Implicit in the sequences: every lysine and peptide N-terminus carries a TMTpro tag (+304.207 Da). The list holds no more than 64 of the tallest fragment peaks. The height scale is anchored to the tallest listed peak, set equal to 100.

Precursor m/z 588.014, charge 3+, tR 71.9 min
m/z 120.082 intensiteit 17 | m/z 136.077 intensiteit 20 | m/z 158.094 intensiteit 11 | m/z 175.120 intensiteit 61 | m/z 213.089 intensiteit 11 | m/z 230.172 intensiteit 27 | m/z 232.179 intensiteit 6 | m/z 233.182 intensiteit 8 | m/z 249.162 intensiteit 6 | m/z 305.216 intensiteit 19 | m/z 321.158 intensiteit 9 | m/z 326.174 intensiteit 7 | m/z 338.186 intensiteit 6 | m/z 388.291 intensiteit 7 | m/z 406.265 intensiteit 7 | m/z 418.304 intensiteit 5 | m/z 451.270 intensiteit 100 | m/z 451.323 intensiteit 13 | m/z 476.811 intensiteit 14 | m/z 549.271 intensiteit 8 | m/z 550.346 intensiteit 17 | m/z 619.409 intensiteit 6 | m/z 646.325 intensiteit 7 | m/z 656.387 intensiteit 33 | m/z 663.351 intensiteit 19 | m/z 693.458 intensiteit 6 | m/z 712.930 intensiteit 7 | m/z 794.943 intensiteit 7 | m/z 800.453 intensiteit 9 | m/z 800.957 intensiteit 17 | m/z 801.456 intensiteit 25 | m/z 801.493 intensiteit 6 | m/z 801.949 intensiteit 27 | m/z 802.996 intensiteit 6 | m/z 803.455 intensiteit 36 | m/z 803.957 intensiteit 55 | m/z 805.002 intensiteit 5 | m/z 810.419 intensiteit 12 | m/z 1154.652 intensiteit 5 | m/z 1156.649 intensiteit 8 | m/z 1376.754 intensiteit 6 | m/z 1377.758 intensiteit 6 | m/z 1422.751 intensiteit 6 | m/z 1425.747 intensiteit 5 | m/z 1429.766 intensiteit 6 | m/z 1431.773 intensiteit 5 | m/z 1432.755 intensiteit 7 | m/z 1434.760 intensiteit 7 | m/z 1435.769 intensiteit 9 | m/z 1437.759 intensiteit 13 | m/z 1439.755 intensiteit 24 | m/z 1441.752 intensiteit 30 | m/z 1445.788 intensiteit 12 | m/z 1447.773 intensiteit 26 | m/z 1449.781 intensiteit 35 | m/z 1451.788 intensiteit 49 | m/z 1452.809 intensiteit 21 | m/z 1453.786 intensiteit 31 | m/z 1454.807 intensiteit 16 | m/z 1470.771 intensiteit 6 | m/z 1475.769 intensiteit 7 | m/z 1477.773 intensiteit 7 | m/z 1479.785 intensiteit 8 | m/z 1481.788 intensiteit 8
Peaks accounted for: 175.120 is y_1+, 338.186 is y_2+, 451.270 is y_3+, 663.351 is y_5+, 810.419 is y_6+, 406.265 is b_1+, 476.811 is b_3++, 550.346 is b_4++, 656.387 is b_6++, 712.930 is b_7++, 158.094 is y_1-NH3+, 321.158 is y_2-NH3+, 549.271 is y_4-NH3+, 646.325 is y_5-NH3+, 326.174 is int(PDL), 120.082 is F immonium, 136.077 is Y immonium, 305.216 is tag ion
Sequences that fit: {"TNKFPDLYR": "99%"}
Chemical formula: C69[13C]14H130N16[15N]4O21; Intensity explained: 36%; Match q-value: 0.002

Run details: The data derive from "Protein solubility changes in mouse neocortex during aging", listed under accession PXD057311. Sample from Mus musculus. The sample: run type: fraction series; material: neocortex; fraction: basic pH fraction 20. The peptides come from proteins digested with trypsin. MS2 spectra: HCD, acquired on Orbitrap Exploris 480.